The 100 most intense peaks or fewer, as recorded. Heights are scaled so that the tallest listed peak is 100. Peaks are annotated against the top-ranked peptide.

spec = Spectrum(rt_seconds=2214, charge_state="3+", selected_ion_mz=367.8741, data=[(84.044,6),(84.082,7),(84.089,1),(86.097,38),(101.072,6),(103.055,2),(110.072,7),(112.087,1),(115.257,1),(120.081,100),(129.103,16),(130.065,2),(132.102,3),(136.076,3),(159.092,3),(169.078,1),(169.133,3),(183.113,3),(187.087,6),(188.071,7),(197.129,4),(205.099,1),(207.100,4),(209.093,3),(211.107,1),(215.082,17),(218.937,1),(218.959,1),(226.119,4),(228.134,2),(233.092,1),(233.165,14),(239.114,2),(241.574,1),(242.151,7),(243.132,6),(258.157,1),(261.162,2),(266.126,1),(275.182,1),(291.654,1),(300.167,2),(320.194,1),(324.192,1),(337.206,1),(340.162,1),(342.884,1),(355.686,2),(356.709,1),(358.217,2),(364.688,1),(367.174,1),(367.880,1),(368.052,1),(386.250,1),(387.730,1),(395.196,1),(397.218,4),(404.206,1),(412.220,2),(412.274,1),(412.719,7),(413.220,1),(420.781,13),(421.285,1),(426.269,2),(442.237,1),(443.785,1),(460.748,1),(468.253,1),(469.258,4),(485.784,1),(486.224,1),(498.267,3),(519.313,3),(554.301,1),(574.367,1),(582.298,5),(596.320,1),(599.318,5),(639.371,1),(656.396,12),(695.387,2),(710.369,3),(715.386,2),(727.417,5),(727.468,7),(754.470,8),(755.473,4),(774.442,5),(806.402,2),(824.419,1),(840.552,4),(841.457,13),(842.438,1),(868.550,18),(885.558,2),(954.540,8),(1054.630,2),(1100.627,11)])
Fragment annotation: 84.044 immonium Q-NH3 | 84.082 immonium K-NH3 | 86.097 immonium L/I | 101.072 immonium Q | 110.072 immonium H | 120.081 immonium F | 132.102 y1 | 228.134 internal-LN | 233.165 a2 | 239.114 internal-TH | 242.151 y2-H2O | 243.132 y2-NH3 | 261.162 b2 | 266.126 internal-HQ | 291.654 y5-NH3++ | 300.167 y5++ | 340.162 internal-TTH | 367.174 internal-THQ | 397.218 y3 | 412.220 y7-H2O++ | 412.719 b7-H2O++ | 413.220 b7-H2O++ M+1 | 469.258 y8-NH3++ | 498.267 y4 | 582.298 y5-NH3 | 599.318 y5 | 727.417 y6 | 824.419 y7-NH3 | 841.457 y7 | 842.438 b7 | 954.540 y8
Ranking:
1. FLNKTTHQL, 99%
Monoisotopic mass: 1100.5978 Da; From protein: Trafficking protein particle complex subunit 11 (TRAPPC11, Q7Z392); Protein positions: 213-221; Protein's organism: Homo sapiens

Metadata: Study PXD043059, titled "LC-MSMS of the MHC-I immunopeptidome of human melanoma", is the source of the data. Sample species: Homo sapiens. Sample conditions: extract: MHC class I immunoprecipitated peptides. Proteolytic digestion was not part of the sample preparation. Run on orbitrap.